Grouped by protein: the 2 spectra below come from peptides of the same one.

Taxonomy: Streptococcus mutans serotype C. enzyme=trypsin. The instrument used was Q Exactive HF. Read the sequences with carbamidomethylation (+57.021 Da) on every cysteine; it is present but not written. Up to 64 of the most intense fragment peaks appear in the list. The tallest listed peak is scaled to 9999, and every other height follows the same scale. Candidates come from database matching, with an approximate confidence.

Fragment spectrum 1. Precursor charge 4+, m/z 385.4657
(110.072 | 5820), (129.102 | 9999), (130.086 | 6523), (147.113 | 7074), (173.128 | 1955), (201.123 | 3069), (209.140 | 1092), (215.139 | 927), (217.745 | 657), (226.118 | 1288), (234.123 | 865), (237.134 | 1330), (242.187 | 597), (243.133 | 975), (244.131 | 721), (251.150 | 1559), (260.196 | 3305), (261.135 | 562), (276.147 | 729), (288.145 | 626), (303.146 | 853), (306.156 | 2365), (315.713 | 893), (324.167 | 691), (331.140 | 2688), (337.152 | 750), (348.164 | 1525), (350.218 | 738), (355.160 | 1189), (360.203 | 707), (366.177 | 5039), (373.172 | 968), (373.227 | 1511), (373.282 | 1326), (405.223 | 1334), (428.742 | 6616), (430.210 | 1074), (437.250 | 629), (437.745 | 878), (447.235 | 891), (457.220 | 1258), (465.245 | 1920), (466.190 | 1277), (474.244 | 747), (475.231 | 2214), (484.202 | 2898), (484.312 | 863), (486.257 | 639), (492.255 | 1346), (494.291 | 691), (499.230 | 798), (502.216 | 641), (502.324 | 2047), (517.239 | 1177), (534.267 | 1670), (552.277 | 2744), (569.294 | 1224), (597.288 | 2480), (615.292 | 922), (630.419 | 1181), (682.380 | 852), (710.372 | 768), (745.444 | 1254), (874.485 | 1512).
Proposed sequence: DLHVSIEDKEILK 0.99
Matched peaks:
110.072: immonium H
129.102: y1-18
130.086: y1-17
147.113: y1
201.123: a2
209.140: HV-28 internal
215.139: IE-28 internal
237.134: HV internal
242.187: y2-18
243.133: IE internal
244.131: DK internal
251.150: LH internal
260.196: y2
306.156: HVS-18 internal
315.713: y5^2+
324.167: HVS internal
348.164: b3-18
350.218: LHV internal
355.160: EDK-18 internal
366.177: b3
373.172: EDK internal
373.227: y6^2+
373.282: y3
428.742: y7-18^2+
437.250: a4
437.745: y7^2+
447.235: b4-18
465.245: b4
484.312: y4-18
486.257: IEDK internal
494.291: y8^2+
502.216: EDKE internal
502.324: y4
534.267: b5-18
552.277: b5
630.419: y5
745.444: y6
874.485: y7

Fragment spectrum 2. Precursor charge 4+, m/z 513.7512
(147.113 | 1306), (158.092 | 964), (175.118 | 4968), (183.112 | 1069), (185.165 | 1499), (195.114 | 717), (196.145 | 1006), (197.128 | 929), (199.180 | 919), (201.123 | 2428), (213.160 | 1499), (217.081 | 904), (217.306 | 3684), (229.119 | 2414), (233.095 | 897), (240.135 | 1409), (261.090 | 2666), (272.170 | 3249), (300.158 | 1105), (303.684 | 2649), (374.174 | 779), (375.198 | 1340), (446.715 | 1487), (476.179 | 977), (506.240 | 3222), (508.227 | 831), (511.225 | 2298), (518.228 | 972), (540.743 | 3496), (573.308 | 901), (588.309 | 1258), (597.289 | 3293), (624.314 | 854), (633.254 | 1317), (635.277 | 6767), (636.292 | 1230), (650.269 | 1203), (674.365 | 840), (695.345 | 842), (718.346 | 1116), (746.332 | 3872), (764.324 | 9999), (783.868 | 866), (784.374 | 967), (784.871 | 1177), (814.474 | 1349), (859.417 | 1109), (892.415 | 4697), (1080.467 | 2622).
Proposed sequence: LDEKMELLGMKEEMAER 0.99
Matched peaks:
158.092: y1-17
175.118: y1
201.123: a2
229.119: b2
233.095: ME-28 internal
261.090: ME internal
374.174: MEL internal
375.198: y3
446.715: y7^2+
506.240: y4
518.228: EKME internal
540.743: y9^2+
597.289: y10^2+
635.277: y5
718.346: y12^2+
746.332: b6
764.324: y6
783.868: y13^2+
784.374: y13^2+ isotope
784.871: y13^2+ 2nd isotope
859.417: b7
892.415: y7
1080.467: y9

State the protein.
Fe-S cluster assembly ATPase SufC (sufC, A0AAX1K0V3).

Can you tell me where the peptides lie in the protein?
DLHVSIEDKEILK (8-20), LDEKMELLGMKEEMAER (124-140).

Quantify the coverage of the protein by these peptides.
30 out of 256 residues (12%).